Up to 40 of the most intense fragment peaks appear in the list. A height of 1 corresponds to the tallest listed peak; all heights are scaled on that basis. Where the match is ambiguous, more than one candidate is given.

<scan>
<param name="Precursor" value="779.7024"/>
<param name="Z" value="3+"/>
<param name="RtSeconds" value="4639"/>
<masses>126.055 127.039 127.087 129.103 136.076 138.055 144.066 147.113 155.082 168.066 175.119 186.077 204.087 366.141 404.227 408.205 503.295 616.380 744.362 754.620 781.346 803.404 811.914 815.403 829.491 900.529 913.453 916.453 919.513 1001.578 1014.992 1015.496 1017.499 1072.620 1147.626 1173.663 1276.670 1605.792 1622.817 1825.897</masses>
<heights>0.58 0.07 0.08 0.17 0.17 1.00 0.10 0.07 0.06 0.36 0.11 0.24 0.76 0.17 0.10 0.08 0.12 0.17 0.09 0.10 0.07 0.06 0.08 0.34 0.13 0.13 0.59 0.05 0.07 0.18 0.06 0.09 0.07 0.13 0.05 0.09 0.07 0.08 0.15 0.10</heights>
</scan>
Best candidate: YEQLAQDSVGASATTPSGDVANR
Confidence in the match: low, 60%
What each peak is: 136.076 is Y immonium, 175.119 is y1, 408.205 is y8²⁺, 815.403 is y8, 916.453 is y9, 1017.499 is y10

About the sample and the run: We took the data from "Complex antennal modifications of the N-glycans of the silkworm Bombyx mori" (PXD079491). Sample from Bombyx mori. Conditions of this sample: extract: HILIC glycopeptide enrichment, trypsin in-solution digest. Protease used: trypsin. Measured on Q Exactive HF (HCD).